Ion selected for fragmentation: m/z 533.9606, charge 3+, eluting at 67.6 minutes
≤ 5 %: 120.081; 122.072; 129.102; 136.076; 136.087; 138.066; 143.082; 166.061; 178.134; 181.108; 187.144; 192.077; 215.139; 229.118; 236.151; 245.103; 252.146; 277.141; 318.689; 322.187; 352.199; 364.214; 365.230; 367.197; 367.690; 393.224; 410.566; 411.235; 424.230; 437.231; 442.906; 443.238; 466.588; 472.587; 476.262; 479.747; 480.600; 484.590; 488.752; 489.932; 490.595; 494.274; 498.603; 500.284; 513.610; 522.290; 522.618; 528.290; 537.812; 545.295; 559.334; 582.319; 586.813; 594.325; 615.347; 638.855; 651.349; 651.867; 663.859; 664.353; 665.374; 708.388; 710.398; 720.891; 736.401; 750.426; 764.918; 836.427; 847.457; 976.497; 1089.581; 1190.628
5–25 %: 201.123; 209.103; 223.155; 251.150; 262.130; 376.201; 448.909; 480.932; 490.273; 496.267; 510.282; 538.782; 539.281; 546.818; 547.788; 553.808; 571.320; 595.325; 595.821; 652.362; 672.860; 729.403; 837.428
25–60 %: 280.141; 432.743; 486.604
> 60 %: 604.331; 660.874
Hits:
  AAHLTLEHRAPRDL 0.99
Modifications: none; Molecular formula: C69H114N24O20; Error: -2.6 ppm; Precursor neutral mass: 1598.860 Da; Cleavage: one end was not made by the enzyme; Residues whose order the peaks leave open: L6-E7, P11-L14
Interpreted peaks: y11++ (660.874); y10++ (604.331); y12+++ (486.604); y7++ (432.743); b3+ (280.141); y12++ (729.403); int HL-CO (223.155); y10-NH3++ (595.821); int HL (251.150); b3-H2O+ (262.130); y10-H2O++ (595.325); int AH (209.103); y11-NH3++ (652.362); y5+ (571.320); y9++ (553.808); y13+++ (510.282); y11-H2O++ (651.867); b2+ (143.082); int AH-CO (181.108); int LT-CO (187.144); y7-NH3++ (424.230); y7-NH3+ (847.457); y4+ (500.284); b4+ (393.224); y6-NH3+ (710.398); int LT (215.139); y13++ (764.918); y8-NH3+ (976.497); y12-NH3++ (720.891); precursor-NH3+++ (528.290); a4+ (365.230); y8-NH3++ (488.752); y9-NH3++ (545.295); b5+ (494.274); b5-H2O+ (476.262); y10-NH3+ (1190.628); y6++ (364.214); int AHL (322.187); b7+ (736.401); y9-NH3+ (1089.581); a3+ (252.146); y2-H2O+ (229.118); int HLT (352.199); b8++ (437.231)

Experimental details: Enzymatic digestion was performed using Asp-N. Fragmentation: HCD; instrument: Orbitrap Exploris 480.